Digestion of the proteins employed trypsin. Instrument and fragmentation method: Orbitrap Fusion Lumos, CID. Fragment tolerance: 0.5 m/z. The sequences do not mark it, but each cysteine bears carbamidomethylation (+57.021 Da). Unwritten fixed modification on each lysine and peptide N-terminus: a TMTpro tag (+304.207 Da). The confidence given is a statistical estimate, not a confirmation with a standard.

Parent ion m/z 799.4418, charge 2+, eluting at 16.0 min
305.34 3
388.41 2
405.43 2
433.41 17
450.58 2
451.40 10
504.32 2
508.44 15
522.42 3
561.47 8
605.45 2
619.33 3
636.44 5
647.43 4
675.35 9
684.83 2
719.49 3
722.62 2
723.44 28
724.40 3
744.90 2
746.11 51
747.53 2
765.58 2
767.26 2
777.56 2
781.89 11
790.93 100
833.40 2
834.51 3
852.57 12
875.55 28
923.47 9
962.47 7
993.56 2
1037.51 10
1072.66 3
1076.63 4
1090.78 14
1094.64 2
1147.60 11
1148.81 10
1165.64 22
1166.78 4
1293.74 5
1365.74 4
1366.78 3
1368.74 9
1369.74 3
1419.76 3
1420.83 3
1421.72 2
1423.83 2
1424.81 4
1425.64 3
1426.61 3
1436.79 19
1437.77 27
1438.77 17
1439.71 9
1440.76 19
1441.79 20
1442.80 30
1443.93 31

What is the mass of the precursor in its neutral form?
Subtract 1.00728 from the m/z and multiply the result by 2: 1596.869 Da.

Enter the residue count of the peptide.
Residues: 9.

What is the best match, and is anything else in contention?
QQNAESQGK
Posterior probability: 0.99
Alternatives: none

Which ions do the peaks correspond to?
790.93 -> prec-H2O 2+, 746.11 -> b4, 723.44 -> y4, 875.55 -> b5, 1165.64 -> y8, 433.41 -> b1 or y1-H2O, 508.44 -> y2, 1090.78 -> b7, 852.57 -> y5, 1147.60 -> b8, 1037.51 -> y7, 451.40 -> y1, 675.35 -> b3, 923.47 -> y6, 561.47 -> b2, 962.47 -> b6, 636.44 -> y3, 647.43 -> a3, 1166.78 -> y8 13C, 1072.66 -> b7-H2O, 834.51 -> y5-H2O, 724.40 -> y4 13C, 619.33 -> y3-NH3, 405.43 -> a1

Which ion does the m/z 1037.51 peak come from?
The signal at m/z 1037.51 corresponds to y7, namely the last 7 residues (NAESQGK), charge 1+.

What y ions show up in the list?
y1, y2, y3, y4, y5, y6, y7 and y8.

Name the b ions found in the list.
b2, b3, b4, b5, b6, b7 and b8.